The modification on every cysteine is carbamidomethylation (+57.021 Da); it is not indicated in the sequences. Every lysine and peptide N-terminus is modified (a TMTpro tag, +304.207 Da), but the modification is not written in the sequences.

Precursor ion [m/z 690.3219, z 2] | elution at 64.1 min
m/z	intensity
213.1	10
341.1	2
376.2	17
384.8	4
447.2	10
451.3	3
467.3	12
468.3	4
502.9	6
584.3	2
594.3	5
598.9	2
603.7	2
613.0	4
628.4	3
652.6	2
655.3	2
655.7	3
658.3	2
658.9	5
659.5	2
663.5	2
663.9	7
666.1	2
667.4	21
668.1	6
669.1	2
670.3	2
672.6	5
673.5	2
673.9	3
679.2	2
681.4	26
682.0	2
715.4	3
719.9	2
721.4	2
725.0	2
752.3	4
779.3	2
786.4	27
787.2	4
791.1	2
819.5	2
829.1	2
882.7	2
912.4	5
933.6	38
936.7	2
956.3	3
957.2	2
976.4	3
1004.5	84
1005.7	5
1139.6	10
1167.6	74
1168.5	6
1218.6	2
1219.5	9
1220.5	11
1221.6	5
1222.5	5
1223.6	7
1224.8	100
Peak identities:
m/z 213.1: y2
m/z 376.2: y3
m/z 447.2: y4
m/z 468.3: b1
m/z 594.3: y5
m/z 628.4: b2
m/z 681.4: prec-H2O²⁺
m/z 715.4: b3
m/z 752.3: y7
m/z 786.4: b4
m/z 912.4: y8
m/z 933.6: b5
m/z 1004.5: b6
m/z 1005.7: b6 M+1
m/z 1139.6: a7
m/z 1167.6: b7
m/z 1168.5: b7 M+1
m/z 1224.8: b8
Putative peptide: YCSAFAYGH, probability 99%
Modifications: only the fixed ones
Formula: C57[13C]7H87N13[15N]2O17S
Monoisotopic mass: 1378.6301 Da
Cleavages seen: 8 of 8
Specificity: one end was not made by the enzyme
Order taken from the database: none

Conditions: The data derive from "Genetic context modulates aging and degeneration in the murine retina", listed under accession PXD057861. Taxon: Mus musculus. Sample conditions: material: retina; mixed conditions: nine mouse strains at 4, 12 and 18 months, both sexes, plus pooled carrier channel. The peptides result from digestion with trypsin. Fragmentation was carried out by CID, with Orbitrap Eclipse as the instrument. Fragment m/z values are accurate only to about 0.5.